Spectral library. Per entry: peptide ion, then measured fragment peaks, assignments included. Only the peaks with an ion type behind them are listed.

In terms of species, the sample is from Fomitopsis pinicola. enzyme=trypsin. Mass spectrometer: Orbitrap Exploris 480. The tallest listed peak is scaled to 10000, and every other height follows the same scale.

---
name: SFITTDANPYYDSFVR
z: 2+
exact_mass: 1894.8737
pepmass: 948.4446
masses: [120.081, 175.121, 207.113, 235.109, 508.289, 1046.493, 1160.560, 1231.564, 1447.660, 1548.708]
heights: [2044, 1601, 2757, 5004, 2811, 10000, 1456, 2717, 1725, 3727]
assignment: ["immonium F", "y1", "a2", "b2", "y4", "y8", "y9", "y10", "y12", "y13"]
Confidence in the match: 99%

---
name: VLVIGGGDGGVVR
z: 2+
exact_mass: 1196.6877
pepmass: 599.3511
masses: [175.119, 185.165, 213.160, 270.183, 312.229, 487.297, 716.369, 773.391, 886.474, 985.546]
heights: [1961, 6100, 8197, 555, 2027, 1542, 2255, 10000, 5743, 2511]
assignment: ["y1", "a2", "b2", "int. VIG", "b3", "y5", "y8", "y9", "y10", "y11"]
Confidence in the match: 99%